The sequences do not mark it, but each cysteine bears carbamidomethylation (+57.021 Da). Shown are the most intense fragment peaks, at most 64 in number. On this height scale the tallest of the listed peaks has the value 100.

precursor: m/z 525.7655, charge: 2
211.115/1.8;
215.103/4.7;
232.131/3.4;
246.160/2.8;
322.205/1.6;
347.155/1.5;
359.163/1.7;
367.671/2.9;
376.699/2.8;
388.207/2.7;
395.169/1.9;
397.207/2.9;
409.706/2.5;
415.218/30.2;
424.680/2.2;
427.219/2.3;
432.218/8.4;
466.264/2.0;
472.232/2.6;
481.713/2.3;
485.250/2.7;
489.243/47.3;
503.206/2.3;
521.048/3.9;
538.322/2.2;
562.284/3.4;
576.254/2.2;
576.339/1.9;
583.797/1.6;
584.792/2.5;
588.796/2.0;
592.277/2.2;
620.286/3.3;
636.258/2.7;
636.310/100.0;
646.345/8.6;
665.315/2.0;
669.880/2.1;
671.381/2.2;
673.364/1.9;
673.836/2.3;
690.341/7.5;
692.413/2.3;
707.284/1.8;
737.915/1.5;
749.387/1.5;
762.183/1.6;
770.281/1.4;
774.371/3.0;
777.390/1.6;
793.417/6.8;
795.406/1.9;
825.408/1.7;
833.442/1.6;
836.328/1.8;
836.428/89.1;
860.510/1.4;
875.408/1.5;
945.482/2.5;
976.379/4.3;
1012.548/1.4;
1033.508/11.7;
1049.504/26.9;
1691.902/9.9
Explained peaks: y2 (246.160); y4 (432.218); y5 (489.243); y6 (636.310); y7 (836.428); b2 (215.103); b3 (415.218); b4 (562.284); b6 (690.341); y7-H2O^2+ (409.706); b3-H2O (397.207)
Likeliest peptide: DVK(lac)FGADAR (90%)
Chemical formula: C45H71N13O16 | Monoisotopic mass: 1049.5142 Da | Mass error: +2.2 ppm | Intensity explained: 64% | Cleavages seen: 6 of 8 | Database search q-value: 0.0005 | Organism: Mus musculus | Observed mass: 1049.516 Da

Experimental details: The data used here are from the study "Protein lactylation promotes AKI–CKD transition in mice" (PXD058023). organism=Mus musculus. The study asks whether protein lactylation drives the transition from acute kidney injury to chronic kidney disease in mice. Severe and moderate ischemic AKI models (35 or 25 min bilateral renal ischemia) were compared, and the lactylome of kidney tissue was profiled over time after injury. The sample: material: kidney. Protease for the digest: trypsin. The peptides were measured on timsTOF Pro. Fragments with a clear isotope pattern were recalculated as singly charged ions.